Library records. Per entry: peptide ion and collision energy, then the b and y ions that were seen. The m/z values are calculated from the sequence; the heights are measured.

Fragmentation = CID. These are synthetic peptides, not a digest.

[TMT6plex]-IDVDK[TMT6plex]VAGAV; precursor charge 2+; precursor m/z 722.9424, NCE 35
343.254   7 "b1"
458.281   32 "b2"
515.321   20 "b5++"
551.819   1 "y9++"
557.350   6 "b3"
564.855   27 "b6++"
600.374   40 "b7++"
628.884   66 "b8++"
664.403   100 "b9++"
672.377   50 "b4"
773.508   42 "y6"
888.535   7 "y7"
987.604   23 "y8"
1029.635   1 "b5"
1102.631   14 "y9"

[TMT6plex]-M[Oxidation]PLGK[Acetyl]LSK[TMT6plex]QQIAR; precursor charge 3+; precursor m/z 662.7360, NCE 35
359.240   2 "y3"
377.206   9 "b1"
407.738   1 "b5++"
486.811   1 "y6++"
487.299   3 "y4"
507.796   2 "b7++"
530.327   3 "y7++"
587.342   4 "b3"
615.357   2 "y5"
644.364   7 "b4"
671.922   2 "y9++"
686.425   4 "b8++"
700.433   5 "y10++"
750.455   5 "b9++"
756.975   1 "y11++"
805.501   100 "y12++"
814.469   12 "b5"
871.026   8 "b11++"
906.544   10 "b12++"
1059.647   1 "y7"

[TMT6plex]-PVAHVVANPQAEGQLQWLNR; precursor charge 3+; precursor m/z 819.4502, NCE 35
289.162   6 "y2"
317.697   14 "b4++"
367.232   23 "b5++"
402.246   14 "y3"
416.766   14 "b6++"
426.291   9 "b2"
452.284   21 "b7++"
497.328   17 "b3"
509.306   52 "b8++"
557.832   7 "b9++"
572.299   2 "y9++"
588.325   41 "y4"
607.817   5 "y10++"
621.861   22 "b10++"
634.387   19 "b4"
657.380   38 "b11++"
671.847   2 "y11++"
716.384   28 "y5"
720.373   100 "y12++"
721.901   54 "b12++"
733.456   17 "b5"
750.412   16 "b13++"
777.395   10 "y13++"
829.468   21 "y6"
832.524   17 "b6"
862.447   7 "y15++"
870.983   45 "b15++"
903.561   22 "b7"
911.982   4 "y16++"
935.013   70 "b16++"
957.526   8 "y7"
980.511   1 "y17++"
1014.548   44 "y8"
1016.030   43 "y18++"
1017.604   72 "b8"
1028.052   35 "b17++"
1084.594   35 "b18++"
1114.657   2 "b9"
1141.616   18 "b19++"
1143.591   26 "y9"
1214.628   26 "y10"
1242.716   2 "b10"
1313.753   1 "b11"
1342.686   3 "y11"
1439.739   22 "y12"
1442.795   2 "b12"
1553.782   5 "y13"
1624.819   3 "y14"

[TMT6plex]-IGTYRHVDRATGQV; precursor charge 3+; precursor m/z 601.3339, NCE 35
410.748   26 "b5++"
479.277   5 "b6++"
491.757   5 "y9++"
501.323   5 "b3"
528.811   8 "b7++"
569.807   15 "y10++"
586.325   100 "b8++"
631.352   38 "y6"
651.339   3 "y11++"
664.387   8 "b4"
730.374   13 "y13++"
746.379   10 "y7"
778.928   8 "b12++"
820.488   5 "b5"
845.448   8 "y8"
982.506   18 "y9"

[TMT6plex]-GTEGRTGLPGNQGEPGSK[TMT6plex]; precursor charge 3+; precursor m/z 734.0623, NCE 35
287.192   2 "b1"
309.195   4 "y4++"
365.706   3 "b5++"
376.276   5 "y1"
388.239   2 "b2"
444.740   2 "b7++"
463.308   6 "y2"
501.283   5 "b8++"
517.282   13 "b3"
520.329   6 "y3"
549.809   2 "b9++"
574.303   1 "b4"
578.320   3 "b10++"
600.315   19 "y10++"
617.382   100 "y4"
635.341   10 "b11++"
656.857   1 "y11++"
685.367   8 "y12++"
699.370   17 "b12++"
727.881   32 "b13++"
746.425   2 "y5"
792.402   72 "b14++"
803.446   14 "y6"
813.942   1 "y14++"
840.929   2 "b15++"
842.452   31 "y15++"
869.440   3 "b16++"
888.474   1 "b7"
906.974   3 "y16++"
912.956   6 "b17++"
931.505   3 "y7"
957.498   6 "y17++"
1001.558   13 "b8"
1045.548   2 "y8"
1102.569   1 "y9"
1199.622   8 "y10"
1269.675   2 "b11"
1369.727   2 "y12"
1583.797   6 "b14"